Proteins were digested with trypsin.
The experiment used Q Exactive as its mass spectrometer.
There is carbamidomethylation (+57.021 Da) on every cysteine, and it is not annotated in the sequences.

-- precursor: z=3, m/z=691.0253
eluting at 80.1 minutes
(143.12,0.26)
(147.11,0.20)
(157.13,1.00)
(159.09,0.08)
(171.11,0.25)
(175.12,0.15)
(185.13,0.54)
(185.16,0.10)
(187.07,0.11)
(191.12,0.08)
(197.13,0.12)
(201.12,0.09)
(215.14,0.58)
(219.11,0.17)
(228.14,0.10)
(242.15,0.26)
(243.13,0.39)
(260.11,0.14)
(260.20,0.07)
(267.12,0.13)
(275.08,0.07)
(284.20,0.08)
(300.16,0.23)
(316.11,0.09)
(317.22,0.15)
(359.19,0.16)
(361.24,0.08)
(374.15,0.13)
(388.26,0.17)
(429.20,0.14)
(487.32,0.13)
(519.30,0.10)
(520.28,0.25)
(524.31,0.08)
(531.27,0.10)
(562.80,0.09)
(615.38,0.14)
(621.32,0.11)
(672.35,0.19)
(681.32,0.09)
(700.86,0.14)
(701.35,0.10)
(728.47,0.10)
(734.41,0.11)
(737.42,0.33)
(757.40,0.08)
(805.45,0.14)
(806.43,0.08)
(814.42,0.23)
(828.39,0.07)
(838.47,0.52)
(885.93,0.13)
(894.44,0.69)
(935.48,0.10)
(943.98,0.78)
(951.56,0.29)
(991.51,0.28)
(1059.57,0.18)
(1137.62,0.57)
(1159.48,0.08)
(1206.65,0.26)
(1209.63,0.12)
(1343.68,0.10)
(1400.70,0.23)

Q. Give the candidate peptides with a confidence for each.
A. AIVCNIGHFDSEIQVAGLK
Chance of being right: 0.99

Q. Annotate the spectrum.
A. 147.11 [y_1], 260.20 [y_2], 317.22 [y_3], 388.26 [y_4], 487.32 [y_5], 615.38 [y_6], 728.47 [y_7], 1059.57 [y_10], 1206.65 [y_11], 672.35 [y_12(2+)], 1400.70 [y_13], 700.86 [y_13(2+)], 757.40 [y_14(2+)], 814.42 [y_15(2+)], 894.44 [y_16(2+)], 943.98 [y_17(2+)], 185.13 [b_2], 284.20 [b_3], 885.93 [y_16-NH3(2+)], 991.51 [y_18-H2O(2+)], 157.13 [a_2], 143.12 [internal IG-CO], 171.11 [internal IG], 215.14 [internal EI-CO], 228.14 [internal NI], 242.15 [internal IQ], 243.13 [internal EI], 260.11 [internal VC], 275.08 [internal CN], 374.15 [internal VCN]

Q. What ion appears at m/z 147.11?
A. m/z 147.11 corresponds to y_1, i.e. the last residue (K), charge 1+.

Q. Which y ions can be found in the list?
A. y1, y2, y3, y4, y5, y6, y7, y10, y11, y12, y13, y14, y15, y16 and y17.

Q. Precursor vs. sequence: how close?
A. The mass error is -1.3 ppm, as the calculated m/z is 691.0262.